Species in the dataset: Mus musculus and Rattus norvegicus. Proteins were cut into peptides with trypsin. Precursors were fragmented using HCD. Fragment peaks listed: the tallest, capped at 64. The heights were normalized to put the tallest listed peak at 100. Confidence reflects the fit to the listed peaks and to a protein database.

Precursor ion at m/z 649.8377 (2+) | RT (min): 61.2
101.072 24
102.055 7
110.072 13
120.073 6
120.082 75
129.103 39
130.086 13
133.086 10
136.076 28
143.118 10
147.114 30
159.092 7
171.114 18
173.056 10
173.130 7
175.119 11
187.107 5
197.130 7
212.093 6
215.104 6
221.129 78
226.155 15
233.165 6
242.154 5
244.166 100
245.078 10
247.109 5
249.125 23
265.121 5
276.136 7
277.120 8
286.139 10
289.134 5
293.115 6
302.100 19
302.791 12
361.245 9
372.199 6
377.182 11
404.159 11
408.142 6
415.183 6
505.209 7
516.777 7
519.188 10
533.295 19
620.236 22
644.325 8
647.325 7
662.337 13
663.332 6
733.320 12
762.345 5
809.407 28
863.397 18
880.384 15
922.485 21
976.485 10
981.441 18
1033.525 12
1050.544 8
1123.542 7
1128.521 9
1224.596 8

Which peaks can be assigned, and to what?
immonium Q 101.072, immonium E 102.055, immonium F 120.082, y1-H2O 129.103, y1-NH3 130.086, y1 147.114, a2 221.129, b2 249.125, int. EGD 302.100, y3 361.245, b3 377.182, y9-H2O^2 516.777, y5 533.295, y6-H2O 644.325, y6 662.337, y7 809.407, y8 922.485, y9-NH3 1033.525, y9 1050.544

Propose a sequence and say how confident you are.
TFQLFEGDTLK (99%)
Another precursor seems to contribute: IGDEYFTFITDC(cam)KDPK (3+), giving b2 171.114, y2 244.166, b3 286.139, b4 415.183, y6 762.345, y7 863.397, y8 976.485, y9 1123.542, y10 1224.596